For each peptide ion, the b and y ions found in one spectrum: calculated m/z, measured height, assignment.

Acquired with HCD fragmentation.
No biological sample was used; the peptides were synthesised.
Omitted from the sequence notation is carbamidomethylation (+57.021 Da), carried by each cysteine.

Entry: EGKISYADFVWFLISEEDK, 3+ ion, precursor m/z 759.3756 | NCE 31
147.113 (160) [y1]
187.071 (23) [b2]
262.140 (218) [y2]
315.166 (34) [b3]
391.182 (212) [y3]
428.250 (114) [b4]
506.243 (40) [b9^2]
520.225 (238) [y4]
555.777 (35) [b10^2]
583.790 (26) [y9^2]
607.257 (1000) [y5]
648.817 (154) [b11^2]
678.346 (39) [b6]
720.341 (933) [y6]
722.351 (86) [b12^2]
833.425 (821) [y7]
835.435 (83) [b14^2]
864.410 (403) [b8]
980.494 (806) [y8]
981.480 (360) [y16^2]
1011.478 (328) [b9]
1110.547 (414) [b10]
1166.573 (508) [y9]
1265.641 (36) [y10]
1296.626 (42) [b11]

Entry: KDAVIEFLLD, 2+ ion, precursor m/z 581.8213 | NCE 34
134.045 (126) [y1]
244.129 (106) [b2]
247.129 (699) [y2]
315.166 (39) [b3]
328.684 (40) [b6^2]
360.213 (35) [y3]
402.219 (36) [b7^2]
414.235 (115) [b4]
458.761 (6) [b8^2]
507.281 (15) [y4]
527.319 (198) [b5]
636.324 (6) [y5]
656.361 (467) [b6]
803.430 (1000) [b7]
916.514 (824) [b8]
1029.598 (23) [b9]

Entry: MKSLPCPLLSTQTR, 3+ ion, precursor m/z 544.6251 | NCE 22
175.119 (26) [y1]
253.140 (16) [y4^2]
260.143 (44) [b2]
276.167 (38) [y2]
279.159 (6) [b5^2]
296.656 (45) [y5^2]
347.175 (8) [b3]
353.198 (80) [y6^2]
359.175 (161) [b6^2]
404.225 (66) [y3]
407.701 (213) [b7^2]
458.267 (460) [y8^2]
460.259 (117) [b4]
464.243 (384) [b8^2]
505.273 (177) [y4]
520.785 (296) [b9^2]
557.312 (28) [b5]
564.301 (52) [b10^2]
586.808 (240) [y10^2]
592.305 (1000) [y5]
614.825 (10) [b11^2]
643.350 (14) [y11^2]
678.854 (12) [b12^2]
686.866 (26) [y12^2]
705.389 (708) [y6]
717.342 (277) [b6]
729.378 (5) [b13^2]
750.914 (33) [y13^2]
814.395 (10) [b7]
818.473 (67) [y7]
915.526 (229) [y8]
927.479 (214) [b8]
1040.563 (26) [b9]

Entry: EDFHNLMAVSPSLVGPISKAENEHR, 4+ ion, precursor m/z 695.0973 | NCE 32
175.119 (130) [y1]
245.077 (17) [b2]
312.178 (176) [y2]
378.669 (42) [b6^2]
394.207 (33) [y10^3]
441.220 (23) [y3]
442.223 (51) [y7^2]
444.189 (53) [b7^2]
479.708 (124) [b8^2]
485.739 (102) [y8^2]
529.204 (78) [b4]
542.281 (21) [y9^2]
545.293 (444) [y15^3]
555.263 (89) [y4]
572.758 (72) [b10^2]
574.304 (66) [y16^3]
590.807 (357) [y10^2]
619.318 (1000) [y11^2]
621.285 (13) [b11^2]
643.247 (123) [b5]
668.852 (711) [y12^2]
684.306 (55) [y5]
725.394 (302) [y13^2]
755.343 (236) [y6]
756.331 (389) [b6]
768.910 (438) [y14^2]
799.388 (16) [b15^2]
817.436 (971) [y15^2]
860.952 (407) [y16^2]
883.438 (90) [y7]
883.446 (90) [y24^3]
887.372 (253) [b7]
910.487 (63) [y17^2]
946.005 (39) [y18^2]
958.409 (506) [b8]
970.470 (188) [y8]
1057.477 (185) [b9]
1083.554 (31) [y9]
1144.509 (85) [b10]
1180.607 (135) [y10]
1237.628 (254) [y11]
1336.697 (67) [y12]

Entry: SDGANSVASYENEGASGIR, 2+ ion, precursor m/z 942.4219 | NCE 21
175.119 (118) [y1]
260.088 (58) [b3]
331.125 (84) [b4]
345.224 (121) [y3]
432.257 (177) [y4]
445.168 (109) [b5]
503.294 (71) [y5]
532.200 (72) [b6]
560.315 (164) [y6]
631.268 (223) [b7]
689.358 (78) [y7]
702.305 (141) [b8]
777.363 (70) [y15^2]
789.337 (56) [b9]
803.401 (188) [y8]
932.443 (355) [y9]
1095.506 (278) [y10]
1182.539 (603) [y11]
1253.576 (1000) [y12]
1324.529 (67) [b13]
1352.644 (171) [y13]
1439.676 (178) [y14]
1553.719 (63) [y15]

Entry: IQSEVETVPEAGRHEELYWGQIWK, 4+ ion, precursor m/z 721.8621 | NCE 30
147.113 (35) [y1]
242.150 (125) [b2]
329.182 (14) [b3]
333.192 (109) [y2]
446.276 (27) [y3]
458.225 (14) [b4]
557.293 (38) [b5]
631.356 (72) [y5]
666.999 (308) [y16^3]
686.336 (35) [b6]
787.383 (35) [b7]
817.436 (95) [y6]
851.419 (45) [b22^3]
851.428 (45) [y13^2]
886.452 (10) [b8]
886.947 (131) [y14^2]
913.445 (10) [b23^3]
951.468 (72) [y15^2]
980.499 (51) [y7]
999.995 (1000) [y16^2]
1049.529 (75) [y17^2]
1093.583 (26) [y8]
1100.053 (82) [y18^2]
1156.053 (28) [b20^2]
1164.574 (64) [y19^2]
1214.108 (31) [y20^2]
1222.625 (9) [y9]

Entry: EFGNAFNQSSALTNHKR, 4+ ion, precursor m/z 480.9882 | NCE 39
175.119 (993) [y1]
277.118 (81) [b2]
303.214 (240) [y2]
328.185 (221) [y5^2]
384.727 (294) [y6^2]
420.246 (156) [y7^2]
440.273 (268) [y3]
463.762 (298) [y8^2]
507.278 (220) [y9^2]
519.220 (135) [b5]
554.316 (552) [y4]
628.329 (68) [y11^2]
655.363 (1000) [y5]
768.448 (335) [y6]
839.485 (193) [y7]
926.517 (219) [y8]
1013.549 (261) [y9]

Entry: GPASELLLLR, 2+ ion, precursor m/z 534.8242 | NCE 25
155.081 (500) [b2]
175.119 (153) [y1]
226.119 (424) [b3]
288.203 (225) [y2]
313.151 (190) [b4]
401.287 (339) [y3]
442.193 (154) [b5]
457.787 (11) [y8^2]
506.314 (324) [y9^2]
514.371 (463) [y4]
555.277 (136) [b6]
627.455 (578) [y5]
668.361 (147) [b7]
756.498 (464) [y6]
781.445 (114) [b8]
843.530 (1000) [y7]
894.529 (65) [b9]
914.567 (716) [y8]

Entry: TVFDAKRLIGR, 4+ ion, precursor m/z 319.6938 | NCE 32
175.119 (157) [y1]
201.123 (50) [b2]
232.140 (112) [y2]
271.852 (110) [y7^3]
307.708 (97) [y5^2]
345.224 (83) [y3]
359.217 (55) [y9^3]
371.756 (292) [y6^2]
407.275 (789) [y7^2]
458.309 (140) [y4]
464.788 (1000) [y8^2]
538.322 (426) [y9^2]

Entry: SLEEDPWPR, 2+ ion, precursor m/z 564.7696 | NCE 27
175.119 (33) [y1]
201.123 (539) [b2]
272.172 (256) [y2]
278.156 (95) [y4^2]
330.166 (151) [b3]
335.669 (30) [y5^2]
458.251 (51) [y3]
459.209 (38) [b4]
464.712 (28) [y7^2]
521.254 (31) [y8^2]
555.304 (1000) [y4]
574.235 (58) [b5]
670.331 (202) [y5]
799.373 (356) [y6]
857.368 (22) [b7]
928.416 (812) [y7]
954.420 (4) [b8]
1041.500 (4) [y8]

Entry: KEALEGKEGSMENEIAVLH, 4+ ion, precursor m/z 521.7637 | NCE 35
156.077 (1000) [y1]
220.137 (25) [y4^2]
258.145 (51) [b2]
269.161 (428) [y2]
276.679 (28) [y5^2]
329.182 (59) [b3]
368.229 (142) [y3]
378.716 (22) [b7^2]
439.266 (602) [y4]
442.266 (94) [b4]
462.743 (5) [y8^2]
471.748 (15) [b9^2]
505.249 (9) [y14^3]
511.568 (11) [b14^3]
515.264 (56) [b10^2]
552.350 (153) [y5]
571.309 (104) [b5]
571.779 (37) [y10^2]
580.784 (57) [b11^2]
628.330 (41) [b6]
645.306 (66) [b12^2]
681.393 (27) [y6]
702.327 (110) [b13^2]
756.425 (33) [b7]
766.849 (69) [b14^2]
795.436 (17) [y7]
885.468 (13) [b8]
942.489 (7) [b9]
1029.521 (11) [b10]

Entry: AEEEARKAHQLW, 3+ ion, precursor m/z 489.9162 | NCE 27
201.087 (223) [b2]
205.097 (186) [y1]
318.181 (48) [y2]
330.130 (18) [b3]
446.240 (15) [y3]
505.288 (68) [y8^2]
511.754 (73) [b9^2]
569.809 (133) [y9^2]
575.784 (113) [b10^2]
583.299 (25) [y4]
632.326 (538) [b11^2]
634.331 (1000) [y10^2]
654.336 (7) [y5]
698.852 (423) [y11^2]
782.431 (5) [y6]
814.405 (6) [b7]

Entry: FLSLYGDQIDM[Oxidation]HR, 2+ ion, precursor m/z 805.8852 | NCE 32
175.119 (295) [y1]
261.160 (747) [b2]
312.178 (164) [y2]
348.192 (709) [b3]
459.213 (307) [y3]
461.276 (51) [b4]
465.709 (42) [y7^2]
494.219 (139) [y8^2]
574.240 (275) [y4]
575.751 (344) [y9^2]
624.339 (43) [b5]
632.293 (131) [y10^2]
675.809 (253) [y11^2]
687.324 (199) [y5]
732.351 (52) [y12^2]
815.383 (323) [y6]
924.446 (208) [b8]
930.410 (199) [y7]
987.431 (1000) [y8]
1150.495 (733) [y9]
1263.579 (135) [y10]
1350.611 (340) [y11]

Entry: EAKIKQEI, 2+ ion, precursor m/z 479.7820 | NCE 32
132.102 (838) [y1]
201.087 (133) [b2]
261.145 (89) [y2]
329.182 (157) [b3]
349.713 (123) [b6^2]
379.742 (571) [y6^2]
389.203 (270) [y3]
414.235 (678) [b7^2]
415.261 (436) [y7^2]
442.266 (343) [b4]
517.298 (1000) [y4]
570.361 (124) [b5]
630.382 (719) [y5]
698.420 (255) [b6]
758.477 (607) [y6]
827.462 (353) [b7]
829.514 (92) [y7]